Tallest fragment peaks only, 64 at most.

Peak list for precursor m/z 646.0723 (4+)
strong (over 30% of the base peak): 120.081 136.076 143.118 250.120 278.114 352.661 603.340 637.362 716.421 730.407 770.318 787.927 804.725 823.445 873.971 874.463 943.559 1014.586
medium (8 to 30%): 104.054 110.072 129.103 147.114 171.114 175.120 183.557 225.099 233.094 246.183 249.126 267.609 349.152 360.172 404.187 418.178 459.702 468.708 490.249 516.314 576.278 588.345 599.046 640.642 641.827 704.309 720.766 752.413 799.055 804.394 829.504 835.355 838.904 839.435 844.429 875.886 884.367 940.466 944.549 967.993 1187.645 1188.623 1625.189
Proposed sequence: AVHSHDGMTADWVRLPYEVLER (very high, 99%)
Modifications: none
Precursor mass error: +2.2 ppm
Share of listed intensity explained: 45%
From protein: GMP synthase [glutamine-hydrolyzing] (guaA, A0A1M6IVY8)
Order not shown by the fragments: A1-V2, H3-D6, V13-L15, P16-E18, V19-E21
Fragment assignments:
m/z 175.12: y1 +R
m/z 516.31: y4 +VLE
m/z 637.36: y10++
m/z 730.41: y11++ +W
m/z 787.93: y12++ +D
m/z 823.45: y13++ +A
m/z 873.97: y14++ +T
m/z 967.99: y16++ +GM
m/z 804.39: y20+++
m/z 171.11: b2 +AV
m/z 704.31: b7
m/z 352.66: b7++
m/z 835.36: b8 +M
m/z 418.18: b8++
m/z 468.71: b9++ +T
m/z 838.90: b15++
m/z 459.70: b9-H2O++
m/z 143.12: a2
m/z 225.10: HS internal
m/z 233.09: MT internal
m/z 104.05: immonium M
m/z 110.07: immonium H
m/z 136.08: immonium Y
m/z 804.73: y20+++ iso1

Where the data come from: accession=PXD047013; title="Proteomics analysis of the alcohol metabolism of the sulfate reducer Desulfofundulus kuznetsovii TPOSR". The sample comes from Desulfofundulus sp. TPOSR. The sample: strain: TPOSR (DSM 110707); genome: GCF_011393055.1; material: cells; treatment: lactate (20 mM) as electron donor; time: mid-exponential phase. The digest was prepared with trypsin. Spectra from Orbitrap Exploris 480, fragmentation method HCD.